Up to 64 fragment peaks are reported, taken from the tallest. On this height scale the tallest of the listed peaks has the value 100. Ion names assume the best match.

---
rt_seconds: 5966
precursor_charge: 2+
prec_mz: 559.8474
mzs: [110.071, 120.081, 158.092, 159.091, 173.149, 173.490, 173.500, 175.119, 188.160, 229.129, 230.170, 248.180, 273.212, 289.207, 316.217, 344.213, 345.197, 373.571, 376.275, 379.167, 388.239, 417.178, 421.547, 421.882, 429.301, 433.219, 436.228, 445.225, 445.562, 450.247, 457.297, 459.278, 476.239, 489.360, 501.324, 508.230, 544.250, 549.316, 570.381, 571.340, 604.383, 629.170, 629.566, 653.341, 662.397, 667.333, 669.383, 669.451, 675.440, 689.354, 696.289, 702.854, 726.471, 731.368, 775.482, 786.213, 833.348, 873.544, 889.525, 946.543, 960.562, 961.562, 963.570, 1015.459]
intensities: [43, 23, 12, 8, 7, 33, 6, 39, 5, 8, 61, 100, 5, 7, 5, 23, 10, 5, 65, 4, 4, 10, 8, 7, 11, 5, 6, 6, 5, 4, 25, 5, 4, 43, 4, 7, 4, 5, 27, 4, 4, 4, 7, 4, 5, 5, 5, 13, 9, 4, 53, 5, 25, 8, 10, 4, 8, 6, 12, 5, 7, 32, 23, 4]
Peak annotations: y1 at 175.12, y4 at 450.25, y5 at 549.32, y6 at 662.40, y7 at 775.48, b1 at 344.21, b2 at 457.30, b3 at 570.38, b4 at 669.45, b5 at 726.47, b6 at 873.54, y1-NH3 at 158.09, y2-NH3 at 229.13, y4-NH3 at 433.22, a1 at 316.22, a2 at 429.30, immonium F at 120.08, whole tag at 230.17
Best hit: [TMT6plex]-NIIVGFAR
Estimated confidence: 99%
PTMs: a TMT 6/10/11-plex tag on the N-terminus
Matched intensity: 33%
Bond coverage: 7 of 7
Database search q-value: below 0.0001

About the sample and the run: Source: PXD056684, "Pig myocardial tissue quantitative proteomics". Sample source (organism): Sus scrofa domesticus. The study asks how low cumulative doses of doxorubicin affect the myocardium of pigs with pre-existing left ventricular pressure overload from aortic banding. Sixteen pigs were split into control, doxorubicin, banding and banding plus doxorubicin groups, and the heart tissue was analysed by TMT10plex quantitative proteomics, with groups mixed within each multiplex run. For digestion, trypsin was used. Fragmentation was carried out by HCD, with Orbitrap Fusion as the instrument.